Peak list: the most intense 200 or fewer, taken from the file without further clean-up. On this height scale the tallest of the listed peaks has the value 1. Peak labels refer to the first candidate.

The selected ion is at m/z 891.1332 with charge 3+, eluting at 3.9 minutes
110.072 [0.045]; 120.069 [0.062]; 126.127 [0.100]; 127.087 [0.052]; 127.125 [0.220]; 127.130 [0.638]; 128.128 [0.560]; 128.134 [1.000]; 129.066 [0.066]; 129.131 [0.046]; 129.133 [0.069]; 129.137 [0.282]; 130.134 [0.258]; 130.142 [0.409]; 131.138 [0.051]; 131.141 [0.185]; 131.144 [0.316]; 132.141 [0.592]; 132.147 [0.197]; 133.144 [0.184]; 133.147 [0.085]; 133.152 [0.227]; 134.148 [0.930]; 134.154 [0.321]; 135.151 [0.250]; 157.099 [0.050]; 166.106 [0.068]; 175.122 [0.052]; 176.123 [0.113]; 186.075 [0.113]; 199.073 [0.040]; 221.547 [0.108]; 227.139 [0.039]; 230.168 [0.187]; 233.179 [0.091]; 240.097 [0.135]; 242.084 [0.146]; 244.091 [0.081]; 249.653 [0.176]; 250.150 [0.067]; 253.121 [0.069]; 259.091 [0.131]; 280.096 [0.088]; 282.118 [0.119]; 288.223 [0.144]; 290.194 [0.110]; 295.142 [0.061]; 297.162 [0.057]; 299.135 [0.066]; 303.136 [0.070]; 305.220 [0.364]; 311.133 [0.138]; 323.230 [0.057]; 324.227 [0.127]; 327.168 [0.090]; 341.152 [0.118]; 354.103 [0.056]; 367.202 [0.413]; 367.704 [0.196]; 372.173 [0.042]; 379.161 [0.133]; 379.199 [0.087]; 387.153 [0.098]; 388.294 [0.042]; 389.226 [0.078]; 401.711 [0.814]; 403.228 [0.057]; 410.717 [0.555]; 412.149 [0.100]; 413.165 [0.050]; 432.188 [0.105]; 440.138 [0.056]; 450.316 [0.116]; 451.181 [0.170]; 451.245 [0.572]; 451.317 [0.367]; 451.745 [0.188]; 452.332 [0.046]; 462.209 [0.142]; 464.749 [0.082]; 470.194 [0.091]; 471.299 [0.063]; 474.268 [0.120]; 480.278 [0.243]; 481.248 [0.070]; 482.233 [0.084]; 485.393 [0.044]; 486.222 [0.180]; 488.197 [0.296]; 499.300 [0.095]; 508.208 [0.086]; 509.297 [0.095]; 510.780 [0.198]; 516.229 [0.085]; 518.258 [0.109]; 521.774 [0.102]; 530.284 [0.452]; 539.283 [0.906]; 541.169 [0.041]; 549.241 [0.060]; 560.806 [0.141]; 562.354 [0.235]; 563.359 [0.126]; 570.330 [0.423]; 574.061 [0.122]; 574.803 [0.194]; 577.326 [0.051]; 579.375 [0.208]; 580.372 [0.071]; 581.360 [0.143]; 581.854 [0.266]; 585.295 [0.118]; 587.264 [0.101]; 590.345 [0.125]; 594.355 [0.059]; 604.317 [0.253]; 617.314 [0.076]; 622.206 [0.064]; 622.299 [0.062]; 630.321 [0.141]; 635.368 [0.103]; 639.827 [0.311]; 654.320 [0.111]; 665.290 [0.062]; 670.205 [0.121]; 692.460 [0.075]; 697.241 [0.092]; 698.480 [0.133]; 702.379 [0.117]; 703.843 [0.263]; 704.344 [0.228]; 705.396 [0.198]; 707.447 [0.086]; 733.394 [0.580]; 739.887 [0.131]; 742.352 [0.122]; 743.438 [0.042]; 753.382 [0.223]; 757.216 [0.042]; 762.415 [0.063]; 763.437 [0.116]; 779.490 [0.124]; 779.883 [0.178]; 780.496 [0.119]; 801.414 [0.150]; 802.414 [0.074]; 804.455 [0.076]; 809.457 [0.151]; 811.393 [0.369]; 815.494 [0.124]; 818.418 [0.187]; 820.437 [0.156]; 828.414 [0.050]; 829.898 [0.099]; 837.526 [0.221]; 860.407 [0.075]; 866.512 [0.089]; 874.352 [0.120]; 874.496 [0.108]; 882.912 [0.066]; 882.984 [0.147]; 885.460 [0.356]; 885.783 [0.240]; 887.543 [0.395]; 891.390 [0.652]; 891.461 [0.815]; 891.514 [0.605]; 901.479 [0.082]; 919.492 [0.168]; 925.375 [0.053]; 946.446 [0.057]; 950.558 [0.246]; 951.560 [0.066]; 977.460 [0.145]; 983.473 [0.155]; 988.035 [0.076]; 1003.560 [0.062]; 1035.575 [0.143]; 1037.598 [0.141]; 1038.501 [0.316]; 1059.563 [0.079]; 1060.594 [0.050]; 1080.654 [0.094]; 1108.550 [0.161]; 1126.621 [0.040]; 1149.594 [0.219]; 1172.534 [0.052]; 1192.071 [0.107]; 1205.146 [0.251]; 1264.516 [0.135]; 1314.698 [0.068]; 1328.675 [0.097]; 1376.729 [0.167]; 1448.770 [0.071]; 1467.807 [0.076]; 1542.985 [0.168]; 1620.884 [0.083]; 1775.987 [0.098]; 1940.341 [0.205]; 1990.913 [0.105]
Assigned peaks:
ion	m/z
Imm-H	110.072
reporter ion	126.127
reporter ion	127.125
reporter ion	127.130
reporter ion	128.128
reporter ion	128.134
internal-GA	129.066
reporter ion	129.131
reporter ion	129.133
reporter ion	129.137
reporter ion	130.134
reporter ion	130.142
reporter ion	131.138
reporter ion	131.141
reporter ion	131.144
reporter ion	132.141
reporter ion	132.147
reporter ion	133.144
reporter ion	133.147
reporter ion	133.152
reporter ion	134.148
reporter ion	134.154
reporter ion	135.151
b2^2	250.150
internal-EE	259.091
y2^2	290.194
b4^2	367.202
b4^2 13C	367.704
internal-GAEE	387.153
b5-H2O^2	401.711
b5^2	410.717
b6-H2O^2	451.245
y1	451.317
b6-H2O^2 13C	451.745
a2	471.299
b2	499.300
b7^2	510.780
b8-H2O^2	530.284
b8^2	539.283
y2-NH3	562.354
y2-NH3 13C	563.359
b3	570.330
b9^2	574.803
y2	579.375
b10-H2O^2	630.321
y3	692.460
b11^2	703.843
b11^2 13C	704.344
a4	705.396
b4	733.394
b12^2	753.382
y4	779.490
y4 13C	780.496
b5	820.437
precursor-NH3^3	885.460
b6-H2O	901.479
b6	919.492
y6	950.558
y6 13C	951.560
y7	1037.598
b18-NH3^2	1038.501
b8-H2O	1059.563
y8-NH3	1149.594
y10-H2O	1376.729
Possible peptides:
1) (tmtpro)-GHAYSVTGAEEVESNGSLQK(tmtpro) (confidence 0.99)
PTMs: a TMTpro tag on the N-terminus and a TMTpro tag on K20 | Elemental formula: C102[13C]14H185N27[15N]4O40 | Explained intensity: 51% | Bonds covered: 16 of 19 | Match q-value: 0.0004 | Protein's organism: Homo sapiens | Observed mass: 2670.378 Da

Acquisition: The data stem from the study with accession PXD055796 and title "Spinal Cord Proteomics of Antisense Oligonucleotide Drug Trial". In terms of species, the sample is from Homo sapiens. The sample: run type: fraction series; material: spinal cord tissue; extract: high-pH reversed-phase peptide fraction; fraction: 60. The peptides result from digestion with trypsin. Acquisition details: instrument Orbitrap Astral, fragmentation HCD.